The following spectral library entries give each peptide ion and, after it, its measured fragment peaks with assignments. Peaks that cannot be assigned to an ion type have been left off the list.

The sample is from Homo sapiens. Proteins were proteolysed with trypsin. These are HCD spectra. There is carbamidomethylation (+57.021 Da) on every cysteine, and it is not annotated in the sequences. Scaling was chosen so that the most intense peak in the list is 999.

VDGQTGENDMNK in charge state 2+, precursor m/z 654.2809
129.10 387 y1-H2O
130.09 144 y1-NH3
147.11 240 y1
186.09 268 internal GQ
187.11 385 a2
215.10 575 b2
243.15 107 y2-H2O
244.13 138 a3
261.16 526 y2
272.12 210 b3
301.12 202 internal DGQ
361.12 71 internal NDM
392.20 268 y3
402.16 206 internal DGQT
507.22 259 y4
509.72 110 y9-H2O++
621.27 346 y5
750.31 170 y6
790.30 90 y7-NH3
807.33 751 y7
891.36 130 y8-NH3
908.38 999 y8
1019.41 142 y9-NH3
1093.46 355 y10
1190.47 103 y11-H2O
1191.46 153 y11-NH3
1208.48 263 y11
How sure: almost certain, 99%

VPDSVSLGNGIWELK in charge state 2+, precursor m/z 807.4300
129.10 114 y1-H2O
130.09 113 y1-NH3
147.11 241 y1
159.09 55 immonium W
169.13 286 a2
197.13 111 b2
201.12 47 internal SL
213.09 358 internal PD
215.14 82 internal EL-CO
243.13 86 internal EL
260.20 285 y2
282.11 98 internal PDS-H2O
300.12 300 internal PDS
312.16 81 b3
316.13 77 internal WE
371.19 86 a4
371.23 76 y3-H2O
381.18 479 b4-H2O
389.24 50 y3
399.19 421 b4
470.26 301 a5
480.24 266 b5-H2O
486.22 60 internal PDSVS
498.26 208 b5
575.32 386 y4
745.42 99 y6
748.88 91 y14-H2O++
757.90 516 y14++
758.40 563 y14++ isotope
859.47 92 y7
916.49 941 y8
1029.57 343 y9
1039.53 80 b11
1116.61 999 y10
1215.67 206 y11
1302.72 242 y12
1417.75 396 y13
How sure: almost certain, 99%

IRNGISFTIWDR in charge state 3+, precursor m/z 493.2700
120.08 999 immonium F
158.09 47 y1-NH3
159.09 153 immonium W
173.13 64 internal IS-CO
175.12 577 y1
187.14 219 internal TI-CO
197.13 42 internal TI-H2O
201.12 47 internal IS
207.11 173 internal SF-CO
215.14 49 internal TI
221.13 49 internal FT-CO
230.10 45 y3-NH3++
235.11 53 internal SF
249.12 66 internal FT
253.17 54 b2-NH3
270.19 36 b2
273.12 54 y2-NH3
290.15 105 y2
413.26 71 a4
441.26 231 b4
459.20 88 y3-NH3
476.23 929 y3
526.35 186 a5
554.34 242 b5
589.31 499 y4
613.38 101 a6
623.36 229 b6-H2O
641.37 303 b6
690.36 484 y5
760.45 180 a7
788.44 156 b7
837.43 100 y6
861.49 93 a8
871.48 208 b8-H2O
889.49 109 b8
906.45 58 y7-H2O
924.46 116 y7
How sure: almost certain, 99%

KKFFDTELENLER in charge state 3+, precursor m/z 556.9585
102.06 471 immonium E
120.08 878 immonium F
129.10 824 b2++
158.09 127 y1-NH3
175.12 794 y1
203.10 122 internal TE-CO
215.14 215 internal EL-CO
231.10 170 internal TE
243.13 169 internal EL
257.20 114 b2
286.15 127 y2-H2O
287.13 102 y2-NH3
304.16 259 y2
357.18 103 internal LEN
417.25 253 y3
514.26 148 y4-NH3
531.29 864 y4
642.32 223 y5-H2O
643.31 172 y5-NH3
660.33 999 y5
666.36 123 b5
767.41 92 b6
773.41 619 y6
896.45 196 b7
902.46 133 y7
How sure: almost certain, 99%

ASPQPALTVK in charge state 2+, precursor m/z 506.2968
72.08 79 immonium V
74.06 14 immonium T
84.05 39 immonium Q-NH3
84.08 70 immonium K-NH3
86.10 115 immonium L/I
101.07 82 immonium Q
129.10 120 y1-H2O
130.09 67 y1-NH3
131.08 139 a2
147.11 154 y1
159.08 124 b2
169.10 39 internal PA
173.13 28 internal TV-CO
198.12 204 internal PQ-CO
201.12 20 internal TV
226.12 772 internal PQ
246.18 33 y2
282.18 45 internal PAL
347.23 72 y3
369.73 46 y7-H2O++
383.23 53 internal PALT
418.75 94 y8-NH3++
427.26 461 y8++
460.31 26 y4
482.30 39 internal PALTV
610.39 29 y6-H2O
628.40 999 y6
739.44 37 y7-NH3
756.46 32 y7
853.52 66 y8
How sure: almost certain, 99%

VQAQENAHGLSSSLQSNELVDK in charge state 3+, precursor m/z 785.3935
185.17 60 internal LV-CO
200.10 56 internal QA
200.14 59 a2
202.08 32 internal SN
211.11 349 b2-NH3
213.16 86 internal LV
228.13 664 b2
244.09 62 internal EN
262.14 287 y2
299.17 132 b3
331.12 56 internal SNE
361.21 178 y3
474.30 130 y4
603.34 31 y5
655.31 35 b13++
717.37 86 y6
804.41 450 y7
807.41 97 y15++
914.46 57 y8-H2O
915.45 181 y8-NH3
932.47 294 y8
955.46 59 y18-H2O++
964.48 109 y18++
1019.49 69 y19-H2O++
1019.99 107 y19-NH3++
1028.50 91 y19++
1045.55 94 y9
1055.52 162 y20-NH3++
1064.02 999 y20++
1119.54 120 y21-NH3++
1128.06 55 y21++
1132.59 99 y10
1219.62 156 y11
1306.65 229 y12
1419.75 60 y13
1476.76 191 y14
1613.82 75 y15
How sure: almost certain, 99%